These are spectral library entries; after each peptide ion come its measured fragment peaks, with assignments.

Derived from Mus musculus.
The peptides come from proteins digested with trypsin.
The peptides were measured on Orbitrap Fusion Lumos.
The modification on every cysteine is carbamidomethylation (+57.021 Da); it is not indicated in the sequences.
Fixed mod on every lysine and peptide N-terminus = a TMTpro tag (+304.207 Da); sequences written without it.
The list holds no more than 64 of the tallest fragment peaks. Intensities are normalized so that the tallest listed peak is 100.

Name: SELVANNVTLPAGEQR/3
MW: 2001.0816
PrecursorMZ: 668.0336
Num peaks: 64
120.080 5
148.852 5
148.861 8
148.880 7
148.900 5
175.118 13 y1
186.087 5 internal AN
212.066 5
229.093 7 internal NN
230.170 12
232.140 7
283.103 4
303.177 13 y2
305.214 14 tag ion
323.224 5
355.160 7 internal PAGE
388.287 11
429.230 5
440.212 12
451.319 26
489.241 5 y4
519.309 7
521.288 36 b2
548.372 36
560.278 7 y5
580.362 5
606.378 8 a3
617.368 9
619.409 7
634.372 100 b3
640.304 7 y6-NH3
641.307 7
648.351 7
657.330 100 y6
674.309 25
674.389 5
700.358 5
733.441 81 b4
763.378 16
770.415 22 y7
788.394 5
804.477 38 b5
858.458 8
871.461 41 y8
872.462 64
872.949 7
917.534 6
918.520 16 b6
970.528 10 y9
1004.471 14
1015.538 9 b7-NH3
1032.563 24 b7
1116.630 7
1117.551 5
1231.718 5
1591.778 7
1594.791 22
1730.888 13
1747.904 97
1765.912 11
1875.013 6
1887.016 7
1905.027 81
1923.036 22
Probability: 99%

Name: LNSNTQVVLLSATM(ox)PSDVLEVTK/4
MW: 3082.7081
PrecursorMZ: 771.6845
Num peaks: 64
120.080 29
136.075 5
167.081 8 internal PS-H2O
175.118 6
181.580 7
183.112 7 internal LS-H2O
183.149 5
185.091 6 internal PS
185.164 5 internal VL-CO
201.123 8 internal LS
212.102 5 internal TQ-H2O
213.159 7 internal VL
230.113 9 internal TQ
230.169 18
231.079 5 internal TM(ox)-H2O
242.112 6 internal SAT-H2O
243.133 7 internal LE
249.089 5 internal TM(ox)
260.123 6 internal SAT
282.108 8 internal PSD-H2O
300.118 29 internal PSD
305.213 16 tag ion
358.205 5
371.192 14
388.287 10
389.148 6
394.732 6
399.186 19 internal PSDV
400.216 6
417.243 12
418.298 24 b1
450.317 5
451.319 70 y1
460.742 7
464.247 7
472.759 34
508.340 5
512.271 6 internal PSDVL
522.293 6
532.340 27 b2
552.367 95 y2
565.367 5
601.362 10 b3-H2O
619.372 23 b3
641.313 8 internal PSDVLE
651.435 34 y3
687.323 6
733.415 37 b4
762.466 5 y4-H2O
780.478 28 y4
816.452 72 b5-H2O
834.463 86 b5
851.489 12
893.562 18 y5
945.500 32 b6-NH3
962.521 79 b6
1030.489 5
1044.568 14 b7-NH3
1061.589 100 b7
1160.658 40 b8
1193.668 6
1273.741 10 b9
1291.741 11 y9
1577.655 10
Probability: 99%

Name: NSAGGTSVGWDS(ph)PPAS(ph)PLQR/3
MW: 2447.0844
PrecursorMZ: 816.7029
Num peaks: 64
136.075 46
159.091 45 W immonium
167.081 14
175.119 34 y1
181.588 10
183.149 14 internal PL-CO
199.071 10
211.144 15 internal PL
216.113 10 internal GW-CO
226.082 21
244.092 27
244.108 10 internal GW
254.113 17
303.177 18 y2
321.130 10
344.124 22
389.145 10
419.257 15 b1
420.241 16
451.320 12
457.754 10
506.289 32 b2
513.314 100 y4
531.325 16
577.326 40 b3
582.336 23 y5-H3PO4
625.382 10
634.347 47 b4
653.373 24 y6-H3PO4
691.369 44 b5
722.437 26
741.461 63
750.425 84 y7-H3PO4
790.389 16
792.417 31 b6
810.483 17
843.427 32
847.478 92 y8-H3PO4
848.402 37 y7
851.452 16 a7
861.438 80 b7-H2O
879.449 62 b7
903.474 12
916.497 17
939.525 29
945.455 45 y8
957.537 10
960.501 24 b8-H2O
978.516 25 b8
1014.485 13 y9-H3PO4
1031.526 68
1035.538 45 b9
1076.582 12
1129.501 14 y10-H3PO4
1133.605 49
1151.615 16
1217.606 10
1231.580 16
1232.674 21
1274.626 42
1292.637 17
1405.666 9 b12-H3PO4
1442.809 15
1540.788 19
Probability: 99%